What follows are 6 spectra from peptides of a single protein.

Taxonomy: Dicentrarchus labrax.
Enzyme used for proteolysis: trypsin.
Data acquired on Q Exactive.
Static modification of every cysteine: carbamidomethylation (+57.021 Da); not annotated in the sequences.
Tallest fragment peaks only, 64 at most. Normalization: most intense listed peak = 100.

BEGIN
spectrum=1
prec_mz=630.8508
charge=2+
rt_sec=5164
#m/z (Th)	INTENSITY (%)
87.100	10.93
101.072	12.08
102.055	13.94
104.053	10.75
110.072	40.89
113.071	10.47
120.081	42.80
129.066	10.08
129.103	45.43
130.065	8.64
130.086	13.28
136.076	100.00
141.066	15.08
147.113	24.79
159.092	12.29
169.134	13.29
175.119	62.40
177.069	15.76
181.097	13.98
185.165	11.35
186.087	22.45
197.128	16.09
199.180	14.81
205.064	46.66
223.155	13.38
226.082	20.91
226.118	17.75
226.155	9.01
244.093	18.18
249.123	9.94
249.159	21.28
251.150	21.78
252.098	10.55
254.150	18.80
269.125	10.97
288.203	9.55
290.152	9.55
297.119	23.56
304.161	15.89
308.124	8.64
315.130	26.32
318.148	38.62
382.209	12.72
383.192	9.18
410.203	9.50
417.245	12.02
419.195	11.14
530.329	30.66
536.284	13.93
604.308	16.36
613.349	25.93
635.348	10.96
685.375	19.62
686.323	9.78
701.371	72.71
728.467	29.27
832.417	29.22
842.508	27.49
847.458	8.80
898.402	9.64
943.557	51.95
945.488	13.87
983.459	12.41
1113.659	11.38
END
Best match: M(+15.99)GLTNVVLLER
Est. probability: 0.99
Peak labels: 175.119 is y(1), 943.557 is y(8), 205.064 is b(2), 318.148 is b(3), 530.329 is y(4), 728.467 is y(6), 842.508 is y(7), 254.150 is b(3)-CH4SO, 304.161 is y(2), 177.069 is a(2), 141.066 is b(2)-CH4SO, 102.055 is Imm-E, 417.245 is y(3), 1113.659 is y(10), 419.195 is b(4), 104.053 is Imm-M, 290.152 is a(3)

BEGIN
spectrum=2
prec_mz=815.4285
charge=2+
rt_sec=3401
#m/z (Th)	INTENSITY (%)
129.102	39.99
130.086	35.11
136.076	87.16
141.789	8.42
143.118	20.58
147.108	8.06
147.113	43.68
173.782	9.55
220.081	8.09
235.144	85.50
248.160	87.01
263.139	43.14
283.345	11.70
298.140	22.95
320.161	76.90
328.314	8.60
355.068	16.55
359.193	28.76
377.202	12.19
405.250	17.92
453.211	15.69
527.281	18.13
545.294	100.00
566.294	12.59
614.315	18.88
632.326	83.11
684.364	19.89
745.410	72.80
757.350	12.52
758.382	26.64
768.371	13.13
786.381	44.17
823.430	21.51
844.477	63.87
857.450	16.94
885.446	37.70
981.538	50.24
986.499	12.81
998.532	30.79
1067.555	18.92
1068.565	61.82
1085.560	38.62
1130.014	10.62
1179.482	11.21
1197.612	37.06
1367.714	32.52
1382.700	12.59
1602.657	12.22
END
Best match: VYGIESHVLSPAETK
Est. probability: 0.99
Peak labels: 545.294 is y(5), 136.076 is Imm-Y, 248.160 is y(2), 235.144 is a(2), 632.326 is y(6), 320.161 is b(3), 745.410 is y(7), 844.477 is y(8), 1068.565 is y(10), 981.538 is y(9), 786.381 is b(7), 147.113 is y(1), 263.139 is b(2), 129.102 is y(1)-H2O, 1085.560 is b(10), 885.446 is b(8), 1197.612 is y(11), 130.086 is y(1)-NH3, 1367.714 is y(13), 998.532 is b(9), 359.193 is y(3)-H2O, 758.382 is a(7), 298.140 is int PAE, 684.364 is y(13)²⁺, 1067.555 is b(10)-H2O, 614.315 is y(6)-H2O, 527.281 is y(5)-H2O, 857.450 is a(8), 453.211 is int ESHV, 768.371 is b(7)-H2O, 1382.700 is b(13), 377.202 is y(3)

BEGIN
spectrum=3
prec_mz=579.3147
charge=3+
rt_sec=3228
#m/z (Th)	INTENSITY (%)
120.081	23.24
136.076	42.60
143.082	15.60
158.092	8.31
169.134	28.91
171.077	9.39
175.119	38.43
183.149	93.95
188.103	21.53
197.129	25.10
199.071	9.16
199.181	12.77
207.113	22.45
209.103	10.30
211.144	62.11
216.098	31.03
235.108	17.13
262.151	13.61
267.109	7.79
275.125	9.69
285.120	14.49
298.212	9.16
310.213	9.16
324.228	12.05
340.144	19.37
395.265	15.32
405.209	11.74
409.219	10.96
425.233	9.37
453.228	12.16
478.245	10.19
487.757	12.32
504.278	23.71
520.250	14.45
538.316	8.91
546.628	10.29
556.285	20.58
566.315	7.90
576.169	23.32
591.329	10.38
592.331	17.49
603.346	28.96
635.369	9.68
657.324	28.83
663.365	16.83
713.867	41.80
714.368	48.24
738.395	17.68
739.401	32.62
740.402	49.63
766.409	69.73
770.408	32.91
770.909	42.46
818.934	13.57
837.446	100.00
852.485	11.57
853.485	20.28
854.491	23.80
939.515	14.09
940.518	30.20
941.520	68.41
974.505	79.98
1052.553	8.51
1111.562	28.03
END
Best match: VPLIAMHHAYVVTER
Est. probability: 0.99
Peak labels: 837.446 is y(7), 183.149 is int PL-CO, 974.505 is y(8), 766.409 is y(6), 211.144 is int PL, 714.368 is y(12)²⁺ iso1, 136.076 is Imm-Y, 770.909 is y(13)²⁺ iso1, 713.867 is y(12)²⁺, 175.119 is y(1), 770.408 is y(13)²⁺, 603.346 is y(5), 169.134 is a(2), 657.324 is y(11)²⁺, 1111.562 is y(9), 197.129 is b(2), 504.278 is y(4), 207.113 is int AY-CO, 556.285 is y(9)²⁺, 340.144 is int AMH, 235.108 is int AY, 663.365 is int PLIAMH, 395.265 is int PLIA, 818.934 is y(14)²⁺, 487.757 is y(8)²⁺, 453.228 is int IAMH, 324.228 is int PLI, 405.209 is y(3), 209.103 is int HA, 275.125 is int HH, 298.212 is int LIA, 310.213 is b(3), 158.092 is y(1)-NH3

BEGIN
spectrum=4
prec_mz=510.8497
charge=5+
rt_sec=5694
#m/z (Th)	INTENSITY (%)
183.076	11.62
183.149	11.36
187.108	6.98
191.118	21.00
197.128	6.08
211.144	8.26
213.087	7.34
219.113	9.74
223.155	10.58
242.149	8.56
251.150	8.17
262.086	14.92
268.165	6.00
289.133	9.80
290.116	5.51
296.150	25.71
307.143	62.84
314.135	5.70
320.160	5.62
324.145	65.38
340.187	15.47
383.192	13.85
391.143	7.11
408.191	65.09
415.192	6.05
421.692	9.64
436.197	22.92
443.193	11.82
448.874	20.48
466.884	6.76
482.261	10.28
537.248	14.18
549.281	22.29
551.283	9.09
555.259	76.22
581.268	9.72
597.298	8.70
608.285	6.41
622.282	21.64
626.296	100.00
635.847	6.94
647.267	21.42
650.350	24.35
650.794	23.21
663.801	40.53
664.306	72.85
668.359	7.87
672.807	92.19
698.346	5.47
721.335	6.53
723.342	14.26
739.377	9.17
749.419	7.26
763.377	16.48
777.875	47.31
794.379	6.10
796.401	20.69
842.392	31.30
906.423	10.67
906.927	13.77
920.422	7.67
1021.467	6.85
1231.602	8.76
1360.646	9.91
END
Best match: HWHADLRPDDTPLEAGLAFTCK
Est. probability: 0.99
Peak labels: 626.296 is y(5), 672.807 is b(11)²⁺, 555.259 is y(4), 324.145 is b(2), 408.191 is y(3), 307.143 is y(2), 777.875 is b(13)²⁺, 663.801 is b(11)-H2O²⁺, 842.392 is b(14)²⁺, 296.150 is a(2), 622.282 is b(10)²⁺, 647.267 is b(5), 191.118 is int AF-CO, 796.401 is y(7), 448.874 is b(11)³⁺, 340.187 is int PLE, 262.086 is int TC, 537.248 is y(4)-H2O, 906.927 is b(16)²⁺ iso1, 443.193 is b(3)-H2O, 183.149 is int PL-CO, 906.423 is b(16)²⁺, 289.133 is y(2)-H2O, 219.113 is int AF, 739.377 is y(6), 242.149 is int AGL, 211.144 is int PL, 213.087 is int PD, 721.335 is b(12)²⁺, 608.285 is y(5)-H2O, 415.192 is b(10)³⁺, 314.135 is int DTP, 320.160 is int AFT, 290.116 is y(2)-NH3

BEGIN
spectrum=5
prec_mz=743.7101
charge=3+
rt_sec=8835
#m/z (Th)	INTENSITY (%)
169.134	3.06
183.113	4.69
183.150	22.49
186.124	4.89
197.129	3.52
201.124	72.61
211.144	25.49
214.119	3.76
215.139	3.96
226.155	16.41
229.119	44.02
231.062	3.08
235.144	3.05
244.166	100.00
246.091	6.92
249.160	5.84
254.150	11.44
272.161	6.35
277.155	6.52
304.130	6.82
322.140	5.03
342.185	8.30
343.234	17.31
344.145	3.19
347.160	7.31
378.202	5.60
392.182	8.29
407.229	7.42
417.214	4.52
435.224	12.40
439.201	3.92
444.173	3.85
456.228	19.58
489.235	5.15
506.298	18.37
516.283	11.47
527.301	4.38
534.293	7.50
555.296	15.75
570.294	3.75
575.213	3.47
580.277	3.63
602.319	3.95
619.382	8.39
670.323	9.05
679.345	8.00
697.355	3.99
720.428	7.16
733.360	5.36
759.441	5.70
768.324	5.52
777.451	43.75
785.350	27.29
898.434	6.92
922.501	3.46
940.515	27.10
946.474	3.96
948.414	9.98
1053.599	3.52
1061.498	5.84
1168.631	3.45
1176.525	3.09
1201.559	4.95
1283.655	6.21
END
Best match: DLYPLMNVDDLYGTLYVPK
Est. probability: 0.99
Peak labels: 244.166 is y(2), 201.124 is a(2), 229.119 is b(2), 777.451 is y(7), 940.515 is y(8), 211.144 is int PL, 183.150 is int PL-CO, 456.228 is int PLMN, 506.298 is y(4), 343.234 is y(3), 226.155 is y(2)-H2O, 555.296 is int PLMNV, 435.224 is int LYGT, 254.150 is int GTL-H2O, 670.323 is int PLMNVD, 619.382 is y(5), 342.185 is int PLM, 392.182 is b(3), 720.428 is y(6), 246.091 is int MN, 304.130 is int YGT-H2O, 277.155 is int LY, 272.161 is int GTL, 1283.655 is y(11), 249.160 is int LY-CO, 1061.498 is b(9), 759.441 is y(7)-H2O, 378.202 is int TLY, 733.360 is b(6), 489.235 is b(4), 322.140 is int YGT, 186.124 is int NV-CO, 527.301 is y(9)²⁺, 946.474 is b(8), 215.139 is int TL, 602.319 is b(5), 444.173 is int NVDD, 214.119 is int NV, 197.129 is int VP, 1053.599 is y(9), 922.501 is y(8)-H2O, 1168.631 is y(10), 344.145 is int DDL, 1176.525 is b(10), 231.062 is int DD, 169.134 is int VP-CO

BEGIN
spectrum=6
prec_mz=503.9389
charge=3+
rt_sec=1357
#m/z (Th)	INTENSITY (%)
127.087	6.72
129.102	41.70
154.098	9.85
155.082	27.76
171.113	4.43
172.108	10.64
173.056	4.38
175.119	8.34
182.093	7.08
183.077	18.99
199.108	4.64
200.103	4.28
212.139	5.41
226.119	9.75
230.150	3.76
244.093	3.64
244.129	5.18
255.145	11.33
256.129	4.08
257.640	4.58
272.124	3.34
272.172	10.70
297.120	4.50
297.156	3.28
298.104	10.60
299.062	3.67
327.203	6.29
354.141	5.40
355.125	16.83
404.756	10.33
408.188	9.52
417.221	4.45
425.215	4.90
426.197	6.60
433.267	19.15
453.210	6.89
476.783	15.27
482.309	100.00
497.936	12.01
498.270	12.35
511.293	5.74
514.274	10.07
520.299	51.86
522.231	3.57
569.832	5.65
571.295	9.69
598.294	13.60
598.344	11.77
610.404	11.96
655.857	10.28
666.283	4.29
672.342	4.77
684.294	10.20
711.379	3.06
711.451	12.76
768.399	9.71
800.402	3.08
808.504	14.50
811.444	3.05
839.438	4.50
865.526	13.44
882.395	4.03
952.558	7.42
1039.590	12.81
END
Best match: QADGVSSGPTKPLPR
Est. probability: 0.99
Peak labels: 482.309 is y(4), 520.299 is y(10)²⁺, 155.082 is int GP, 433.267 is y(8)²⁺, 183.077 is b(2)-NH3, 355.125 is b(4)-NH3, 476.783 is y(9)²⁺, 808.504 is y(7), 865.526 is y(8), 1039.590 is y(10), 711.451 is y(6), 498.270 is precursor-H2O³⁺ iso1, 497.936 is precursor-H2O³⁺, 610.404 is y(5), 598.344 is y(12)²⁺, 255.145 is y(2)-NH3, 272.172 is y(2), 172.108 is a(2), 298.104 is b(3)-NH3, 404.756 is y(7)²⁺, 655.857 is y(13)²⁺, 684.294 is b(8)-H2O, 226.119 is int GVS-H2O, 175.119 is y(1), 952.558 is y(9), 182.093 is b(2)-H2O, 453.210 is b(5)-H2O, 127.087 is int GP-CO, 327.203 is int PTK, 511.293 is y(10)-H2O²⁺, 569.832 is y(11)²⁺, 212.139 is int TK-H2O, 354.141 is b(4)-H2O, 244.129 is int GVS, 199.108 is int PT, 297.120 is b(3)-H2O, 171.113 is int PT-CO, 173.056 is int DG, 200.103 is b(2), 256.129 is int GPT, 882.395 is b(10)-H2O, 230.150 is int TK, 244.093 is int ADG, 272.124 is int DGV

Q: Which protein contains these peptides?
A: Sarcosine dehydrogenase, mitochondrial (sardh, A0A8C4NZ72).

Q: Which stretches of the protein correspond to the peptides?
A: QADGVSSGPTKPLPR (48-62), MGLTNVVLLER (85-95), VYGIESHVLSPAETK (171-185), DLYPLMNVDDLYGTLYVPK (186-204), VPLIAMHHAYVVTER (283-297), HWHADLRPDDTPLEAGLAFTCK (776-797).

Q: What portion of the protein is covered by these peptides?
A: 11% of the sequence (97 out of 916 residues).